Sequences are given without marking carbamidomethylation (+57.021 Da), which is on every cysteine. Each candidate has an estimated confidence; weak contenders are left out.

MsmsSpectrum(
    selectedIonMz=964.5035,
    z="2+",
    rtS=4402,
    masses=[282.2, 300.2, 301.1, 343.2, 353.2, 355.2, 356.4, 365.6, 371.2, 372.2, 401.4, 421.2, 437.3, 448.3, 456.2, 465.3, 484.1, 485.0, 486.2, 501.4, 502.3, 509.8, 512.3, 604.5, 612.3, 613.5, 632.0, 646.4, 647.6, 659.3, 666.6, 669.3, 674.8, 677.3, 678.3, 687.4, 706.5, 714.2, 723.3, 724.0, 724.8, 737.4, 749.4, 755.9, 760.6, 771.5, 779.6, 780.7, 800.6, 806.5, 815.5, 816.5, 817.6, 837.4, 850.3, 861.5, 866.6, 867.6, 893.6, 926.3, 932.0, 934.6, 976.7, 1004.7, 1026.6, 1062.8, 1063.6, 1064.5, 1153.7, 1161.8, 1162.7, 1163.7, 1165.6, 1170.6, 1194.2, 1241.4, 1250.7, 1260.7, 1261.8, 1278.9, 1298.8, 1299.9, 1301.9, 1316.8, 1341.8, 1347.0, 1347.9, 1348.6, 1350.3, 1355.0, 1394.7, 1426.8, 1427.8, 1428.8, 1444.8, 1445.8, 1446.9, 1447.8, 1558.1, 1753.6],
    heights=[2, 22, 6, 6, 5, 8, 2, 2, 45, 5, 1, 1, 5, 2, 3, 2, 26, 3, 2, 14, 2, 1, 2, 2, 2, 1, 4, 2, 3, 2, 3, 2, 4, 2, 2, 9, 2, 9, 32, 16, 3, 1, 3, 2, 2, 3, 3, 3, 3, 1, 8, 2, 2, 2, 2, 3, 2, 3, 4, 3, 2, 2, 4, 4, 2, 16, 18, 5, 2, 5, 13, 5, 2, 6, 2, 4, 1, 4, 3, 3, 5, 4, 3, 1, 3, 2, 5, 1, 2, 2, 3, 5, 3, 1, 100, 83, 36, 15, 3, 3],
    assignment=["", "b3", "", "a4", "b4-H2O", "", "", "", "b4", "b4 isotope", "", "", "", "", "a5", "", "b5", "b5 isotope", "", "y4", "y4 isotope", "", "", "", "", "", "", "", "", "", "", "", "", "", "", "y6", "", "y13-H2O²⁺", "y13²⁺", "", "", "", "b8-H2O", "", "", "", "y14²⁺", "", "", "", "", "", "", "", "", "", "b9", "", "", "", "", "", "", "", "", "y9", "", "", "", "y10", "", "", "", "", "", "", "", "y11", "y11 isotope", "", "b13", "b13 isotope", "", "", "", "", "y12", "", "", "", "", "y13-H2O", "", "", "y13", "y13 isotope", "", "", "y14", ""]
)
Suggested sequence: (fo)-VGDAIPSVVVFEGEPEKK, probability 90%
Modifications: formylation on the N-terminus
Molecular formula: C87H138N20O29
Theoretical neutral mass: 1926.9939 Da
Precursor mass error: -0.7 ppm
Explained intensity: 60%
Bonds covered: 10 of 17
Precursor neutral mass: 1926.992 Da

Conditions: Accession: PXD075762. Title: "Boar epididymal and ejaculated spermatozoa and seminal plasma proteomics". In terms of species, the sample is from Sus scrofa domesticus. Sample details: strain: Pietrain; material: epididymal spermatozoa; health: mature fertile; fraction: gel band 17; extract: SDS extraction, SDS-PAGE in-gel tryptic digest. Proteolysis was carried out with trypsin. The instrument was LTQ Orbitrap Velos, and the fragmentation method was CID. Fragment tolerance: 0.5 m/z.